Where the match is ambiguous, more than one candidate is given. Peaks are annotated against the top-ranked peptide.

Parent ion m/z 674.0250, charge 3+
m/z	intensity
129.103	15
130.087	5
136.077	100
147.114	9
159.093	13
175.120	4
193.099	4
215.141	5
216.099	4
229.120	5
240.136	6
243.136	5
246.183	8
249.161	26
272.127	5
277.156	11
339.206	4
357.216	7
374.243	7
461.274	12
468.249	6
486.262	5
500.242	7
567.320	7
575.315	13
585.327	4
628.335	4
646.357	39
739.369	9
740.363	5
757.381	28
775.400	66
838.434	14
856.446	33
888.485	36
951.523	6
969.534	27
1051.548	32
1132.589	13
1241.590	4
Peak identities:
* 129.10 = y1-H2O
* 130.09 = y1-NH3
* 136.08 = imm. Y
* 147.11 = y1
* 215.14 = int. IE-CO
* 216.10 = int. SGA
* 229.12 = int. VE
* 240.14 = b2-H2O
* 243.14 = int. IE
* 246.18 = y2
* 249.16 = int. IY-CO
* 272.13 = int. VGD
* 277.16 = int. IY
* 339.21 = b3-H2O
* 357.22 = b3
* 374.24 = y4
* 461.27 = y5
* 468.25 = b4-H2O
* 486.26 = b4
* 567.32 = b5-H2O
* 575.32 = y6
* 585.33 = b5
* 646.36 = y7
* 739.37 = b7-H2O
* 757.38 = b7
* 775.40 = y8
* 838.43 = b8-H2O
* 856.45 = b8
* 888.49 = y9
* 951.52 = b9-H2O
* 969.53 = b9
* 1051.55 = y10
* 1132.59 = b10
Top candidate: EKVEVGDVIYIEANSGAVK [firm]
Calculated mass: 2019.0524 Da
Share of listed intensity explained: 93%
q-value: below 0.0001
Precursor neutral mass: 2019.053 Da

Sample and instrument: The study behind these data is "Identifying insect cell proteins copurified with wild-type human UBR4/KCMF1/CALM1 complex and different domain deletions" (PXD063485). The sample is from Trichoplusia ni. Recorded for this sample: strain: High Five cells; material: purified recombinant human UBR4/KCMF1/CALM1 complex with copurified insect proteins; extract: HisTrap affinity and size-exclusion purification. The peptides come from proteins digested with trypsin. The fragmentation method was HCD, and the measurements were made on Orbitrap Exploris 480.